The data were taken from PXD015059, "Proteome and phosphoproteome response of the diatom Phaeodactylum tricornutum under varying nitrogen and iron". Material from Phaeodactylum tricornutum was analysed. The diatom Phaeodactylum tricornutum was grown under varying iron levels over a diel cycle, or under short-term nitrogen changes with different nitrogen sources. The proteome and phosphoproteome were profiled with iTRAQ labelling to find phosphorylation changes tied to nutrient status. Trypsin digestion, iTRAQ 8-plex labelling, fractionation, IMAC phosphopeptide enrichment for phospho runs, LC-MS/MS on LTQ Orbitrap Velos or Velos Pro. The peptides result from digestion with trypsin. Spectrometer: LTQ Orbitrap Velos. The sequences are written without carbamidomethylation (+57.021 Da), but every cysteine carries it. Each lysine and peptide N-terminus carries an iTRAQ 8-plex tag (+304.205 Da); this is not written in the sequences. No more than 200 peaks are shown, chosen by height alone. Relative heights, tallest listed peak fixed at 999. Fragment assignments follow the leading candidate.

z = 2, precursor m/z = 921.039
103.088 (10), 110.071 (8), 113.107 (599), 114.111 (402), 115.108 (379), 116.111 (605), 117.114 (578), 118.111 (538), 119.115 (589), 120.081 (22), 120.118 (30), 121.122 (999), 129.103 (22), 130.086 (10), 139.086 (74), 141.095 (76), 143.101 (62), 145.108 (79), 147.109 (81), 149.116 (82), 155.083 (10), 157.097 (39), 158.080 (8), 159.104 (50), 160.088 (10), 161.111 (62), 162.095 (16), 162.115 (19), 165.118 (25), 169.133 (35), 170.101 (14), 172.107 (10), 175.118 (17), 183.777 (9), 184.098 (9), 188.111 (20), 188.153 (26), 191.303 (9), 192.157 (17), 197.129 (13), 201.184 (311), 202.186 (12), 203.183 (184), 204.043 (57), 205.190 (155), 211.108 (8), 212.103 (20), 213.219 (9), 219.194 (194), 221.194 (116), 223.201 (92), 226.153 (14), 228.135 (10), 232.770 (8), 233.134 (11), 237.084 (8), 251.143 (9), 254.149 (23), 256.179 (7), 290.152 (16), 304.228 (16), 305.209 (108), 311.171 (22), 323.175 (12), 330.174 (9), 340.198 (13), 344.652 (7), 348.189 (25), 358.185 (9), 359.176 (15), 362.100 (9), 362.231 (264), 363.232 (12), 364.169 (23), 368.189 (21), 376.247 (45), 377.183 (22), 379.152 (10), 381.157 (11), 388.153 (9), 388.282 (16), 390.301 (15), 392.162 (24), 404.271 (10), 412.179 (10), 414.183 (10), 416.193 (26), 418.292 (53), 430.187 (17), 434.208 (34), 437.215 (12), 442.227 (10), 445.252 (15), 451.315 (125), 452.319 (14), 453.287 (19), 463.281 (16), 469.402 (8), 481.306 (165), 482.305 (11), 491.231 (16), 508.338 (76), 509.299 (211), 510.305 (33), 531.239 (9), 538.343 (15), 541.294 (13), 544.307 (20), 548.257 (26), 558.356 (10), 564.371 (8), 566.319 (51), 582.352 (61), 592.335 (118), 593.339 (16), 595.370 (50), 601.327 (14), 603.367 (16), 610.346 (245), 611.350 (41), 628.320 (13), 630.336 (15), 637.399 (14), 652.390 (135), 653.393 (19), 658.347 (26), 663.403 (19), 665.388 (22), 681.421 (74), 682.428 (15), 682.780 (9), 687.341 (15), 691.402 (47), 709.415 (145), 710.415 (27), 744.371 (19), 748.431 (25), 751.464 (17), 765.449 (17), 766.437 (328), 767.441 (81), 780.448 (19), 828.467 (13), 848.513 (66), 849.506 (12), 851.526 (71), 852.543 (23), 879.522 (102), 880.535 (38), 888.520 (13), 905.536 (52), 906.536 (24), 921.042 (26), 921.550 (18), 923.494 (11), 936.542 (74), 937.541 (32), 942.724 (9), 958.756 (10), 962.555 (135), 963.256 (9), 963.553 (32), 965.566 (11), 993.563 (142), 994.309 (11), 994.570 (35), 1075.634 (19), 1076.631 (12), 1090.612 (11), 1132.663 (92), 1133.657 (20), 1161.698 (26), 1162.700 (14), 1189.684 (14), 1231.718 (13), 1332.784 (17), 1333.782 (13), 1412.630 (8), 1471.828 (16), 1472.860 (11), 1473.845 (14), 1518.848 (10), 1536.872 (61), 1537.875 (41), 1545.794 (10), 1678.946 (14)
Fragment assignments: 113.11 -> tag reporter | 114.11 -> tag reporter | 115.11 -> tag reporter | 116.11 -> tag reporter | 117.11 -> tag reporter | 118.11 -> tag reporter | 119.12 -> tag reporter | 120.12 -> tag reporter | 121.12 -> tag reporter | 129.10 -> int(VG-CO) | 157.10 -> int(VG) | 169.13 -> int(PV-CO) | 197.13 -> int(PV) | 212.10 -> int(GGP) | 228.14 -> int(GIG) | 254.15 -> int(GPV) | 305.21 -> whole tag | 311.17 -> int(GGPV) | 348.19 -> int(FTV) | 362.23 -> b1 | 363.23 -> b1 13C | 451.32 -> y1 | 452.32 -> y1 13C | 481.31 -> a2 | 482.31 -> a2 13C | 508.34 -> y2 | 509.30 -> b2 | 510.31 -> b2 13C | 582.35 -> a3 | 592.34 -> b3-H2O | 593.34 -> b3-H2O 13C | 595.37 -> y3 | 610.35 -> b3 | 611.35 -> b3 13C | 652.39 -> y4 | 653.39 -> y4 13C | 681.42 -> a4 | 682.43 -> a4 13C | 691.40 -> b4-H2O | 709.42 -> b4 | 710.42 -> b4 13C | 748.43 -> b5-H2O | 751.46 -> y5 | 766.44 -> b5 | 767.44 -> b5 13C | 848.51 -> y6 | 851.53 -> a6 | 879.52 -> b6 | 905.54 -> y7 | 906.54 -> y7 13C | 921.04 -> prec^2 | 921.55 -> prec^2 13C | 936.54 -> b7 | 937.54 -> b7 13C | 962.56 -> y8 | 963.55 -> y8 13C | 965.57 -> a8 | 993.56 -> b8 | 994.57 -> b8 13C | 1075.63 -> y9 | 1076.63 -> y9 13C | 1090.61 -> b9 | 1132.66 -> y10 | 1133.66 -> y10 13C | 1189.68 -> b10 | 1231.72 -> y11 | 1332.78 -> y12 | 1333.78 -> y12 13C
Putative IDs: {"GFTVGIGGPVGSGK": 0.99}
Mods: only the fixed ones
Theoretical neutral mass: 1840.0668 Da
Matched intensity: 72%
Protein's organism: Phaeodactylum tricornutum